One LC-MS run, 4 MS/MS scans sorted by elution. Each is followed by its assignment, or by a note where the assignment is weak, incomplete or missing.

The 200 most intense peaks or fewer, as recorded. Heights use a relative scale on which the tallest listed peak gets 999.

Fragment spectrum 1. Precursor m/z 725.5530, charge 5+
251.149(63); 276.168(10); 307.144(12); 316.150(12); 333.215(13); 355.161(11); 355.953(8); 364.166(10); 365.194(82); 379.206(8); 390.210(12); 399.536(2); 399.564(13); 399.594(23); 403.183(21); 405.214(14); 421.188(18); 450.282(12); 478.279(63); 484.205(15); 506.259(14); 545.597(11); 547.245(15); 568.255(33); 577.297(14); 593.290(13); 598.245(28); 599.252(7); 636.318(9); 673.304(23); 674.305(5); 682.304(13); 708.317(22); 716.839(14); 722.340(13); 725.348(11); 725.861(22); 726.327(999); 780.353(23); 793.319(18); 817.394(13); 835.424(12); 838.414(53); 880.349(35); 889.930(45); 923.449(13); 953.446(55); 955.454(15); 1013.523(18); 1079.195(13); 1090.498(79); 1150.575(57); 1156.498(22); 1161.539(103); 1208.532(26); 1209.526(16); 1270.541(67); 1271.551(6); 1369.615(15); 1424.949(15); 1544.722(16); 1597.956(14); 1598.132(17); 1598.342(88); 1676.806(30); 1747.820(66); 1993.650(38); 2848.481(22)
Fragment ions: 333.215 y3 | 636.318 y6 | 838.414 y8 | 953.446 y9 | 1090.498 y10 | 364.166 y10^3+ | 1161.539 y11 | 1676.806 y16 | 593.290 y17^3+ | 365.194 b3 | 478.279 b4 | 1013.523 b9 | 1150.575 b10 | 817.394 b14^2+ | 1747.820 b15 | 450.282 a4 | 251.149 internal-HL | 316.150 internal-SLD | 355.161 internal-PQE | 403.183 internal-SSLD | 484.205 internal-PQEE | 598.245 internal-PQEEN | 673.304 internal-PHTEAH | 599.252 internal-PQEEN iso1 | 674.305 internal-PHTEAH iso1
ID: VQHLPHTEAHPQEENVTSSLDIAHDTTTSDVSK, probable
Cleavages seen: 14 of 32

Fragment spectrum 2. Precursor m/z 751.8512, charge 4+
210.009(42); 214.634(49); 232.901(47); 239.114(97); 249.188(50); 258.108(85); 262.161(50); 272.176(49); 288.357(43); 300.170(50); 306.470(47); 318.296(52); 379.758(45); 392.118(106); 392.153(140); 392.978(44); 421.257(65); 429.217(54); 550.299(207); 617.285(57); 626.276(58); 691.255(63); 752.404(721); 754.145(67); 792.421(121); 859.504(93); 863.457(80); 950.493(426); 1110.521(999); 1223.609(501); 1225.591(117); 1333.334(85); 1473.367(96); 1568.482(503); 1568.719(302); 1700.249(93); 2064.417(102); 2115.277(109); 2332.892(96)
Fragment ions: 421.257 y3 | 550.299 y4 | 792.421 y6 | 863.457 y7 | 950.493 y8 | 1110.521 y9 | 1223.609 y10 | 258.108 b3 | 239.114 internal-TH | 272.176 internal-WL-28 | 300.170 internal-WL
ID: AGEEWLITHEDAEYHIC[Carbamidomethyl]SALEEFVR, probable
Cleavages seen: 8 of 24

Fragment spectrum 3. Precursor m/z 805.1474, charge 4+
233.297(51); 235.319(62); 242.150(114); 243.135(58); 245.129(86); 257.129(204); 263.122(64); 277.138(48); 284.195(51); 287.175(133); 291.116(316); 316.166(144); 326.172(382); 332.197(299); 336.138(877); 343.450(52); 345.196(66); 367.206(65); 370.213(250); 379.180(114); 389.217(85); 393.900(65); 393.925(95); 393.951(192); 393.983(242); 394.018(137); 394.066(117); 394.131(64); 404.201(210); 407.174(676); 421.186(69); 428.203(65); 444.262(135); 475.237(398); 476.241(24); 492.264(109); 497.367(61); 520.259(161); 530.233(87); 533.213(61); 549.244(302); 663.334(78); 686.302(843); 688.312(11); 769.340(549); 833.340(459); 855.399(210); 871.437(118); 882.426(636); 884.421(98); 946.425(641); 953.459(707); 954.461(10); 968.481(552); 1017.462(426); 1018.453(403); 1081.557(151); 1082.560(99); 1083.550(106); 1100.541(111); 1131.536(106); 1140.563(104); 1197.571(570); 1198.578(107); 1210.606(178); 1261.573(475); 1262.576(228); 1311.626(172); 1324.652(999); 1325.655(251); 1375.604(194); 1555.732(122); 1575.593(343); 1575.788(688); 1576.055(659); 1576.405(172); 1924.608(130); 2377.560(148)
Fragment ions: 421.186 y3 | 549.244 y4 | 686.302 y5 | 833.340 y6 | 946.425 y7 | 1017.462 y8 | 1261.573 y10 | 688.312 y11^2+ | 336.138 b3 | 407.174 b4 | 520.259 b5 | 769.340 y6-64 | 882.426 y7-64 | 953.459 y8-64 | 1311.626 y11-64 | 379.180 a4 | 492.264 a5 | 284.195 internal-GIL | 316.166 internal-PFA | 326.172 internal-PLD | 332.197 internal-FAL | 954.461 y8-64 iso1 | 1262.576 y10 iso1
ID: GMFALLPLDTFSHGILENPFALM[Oxidation]HQMDR, probable
Cleavages seen: 11 of 27

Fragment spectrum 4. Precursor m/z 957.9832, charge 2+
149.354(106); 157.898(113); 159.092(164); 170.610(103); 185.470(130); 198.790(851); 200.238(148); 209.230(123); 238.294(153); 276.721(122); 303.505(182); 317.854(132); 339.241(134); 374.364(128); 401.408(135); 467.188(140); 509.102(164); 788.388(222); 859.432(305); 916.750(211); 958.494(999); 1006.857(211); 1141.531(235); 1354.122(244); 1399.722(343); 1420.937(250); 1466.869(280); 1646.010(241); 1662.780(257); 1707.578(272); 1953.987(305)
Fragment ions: 788.388 y7 | 859.432 y8 | 1399.722 y13 | 159.092 imm. W
ID: DLTWIDNVVAGIAEQDR, possible

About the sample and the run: The analysed material came from Schistosoma mansoni. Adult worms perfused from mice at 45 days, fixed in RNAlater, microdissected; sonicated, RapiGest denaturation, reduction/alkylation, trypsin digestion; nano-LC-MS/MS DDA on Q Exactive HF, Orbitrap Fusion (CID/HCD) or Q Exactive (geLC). Proteolysis: trypsin.